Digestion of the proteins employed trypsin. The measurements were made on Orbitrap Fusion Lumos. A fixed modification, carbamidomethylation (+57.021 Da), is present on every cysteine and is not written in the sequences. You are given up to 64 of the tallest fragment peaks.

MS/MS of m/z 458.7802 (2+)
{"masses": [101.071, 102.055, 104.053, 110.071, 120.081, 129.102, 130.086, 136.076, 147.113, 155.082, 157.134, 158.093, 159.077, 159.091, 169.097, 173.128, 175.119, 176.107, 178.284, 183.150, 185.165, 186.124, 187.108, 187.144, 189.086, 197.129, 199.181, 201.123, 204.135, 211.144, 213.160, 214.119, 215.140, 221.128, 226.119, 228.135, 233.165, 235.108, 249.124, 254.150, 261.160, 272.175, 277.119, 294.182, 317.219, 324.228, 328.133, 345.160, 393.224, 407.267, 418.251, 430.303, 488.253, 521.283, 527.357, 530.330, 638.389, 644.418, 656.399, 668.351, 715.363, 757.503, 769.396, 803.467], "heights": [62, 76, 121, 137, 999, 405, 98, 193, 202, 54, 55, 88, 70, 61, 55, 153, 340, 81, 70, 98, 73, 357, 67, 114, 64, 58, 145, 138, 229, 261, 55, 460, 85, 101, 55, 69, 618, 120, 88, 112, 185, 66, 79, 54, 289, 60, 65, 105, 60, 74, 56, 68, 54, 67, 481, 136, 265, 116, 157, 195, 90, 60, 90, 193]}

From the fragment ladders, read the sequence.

The precursor at m/z 458.7802, charge 2+, has a neutral mass of 915.546 Da.

y ladder from the C-terminus, baseline water + proton = 19.018:
y1 147.113: +128.095 = K
y2 204.135: +57.022 = G
y3 317.219: +113.084 = L/I
y4 430.303: +113.084 = L/I
y5 527.357: +97.054 = P
y6 656.399: +129.042 = E
y7 803.467: +147.068 = F
Delta (MH+ - last y): 113.09 = L/I

The matching peptide is LFEPLIGK; 915.543 Da is its calculated mass. Note that the steps do not separate L from I.

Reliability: 99%
Labelled peaks:
- Imm-F, 120.081
- a2, 233.165
- y5, 527.357
- y1-H2O, 129.102
- y2-H2O, 186.124
- y3, 317.219
- y6-H2O, 638.389
- internal PL, 211.144
- y2, 204.135
- y1, 147.113
- y7, 803.467
- b2, 261.160
- y6, 656.399
- y1-NH3, 130.086
- internal PL-CO, 183.150
- internal FE-CO, 249.124
- internal FE, 277.119
- Imm-E, 102.055
- y4, 430.303
- y2-NH3, 187.108
- internal PLI, 324.228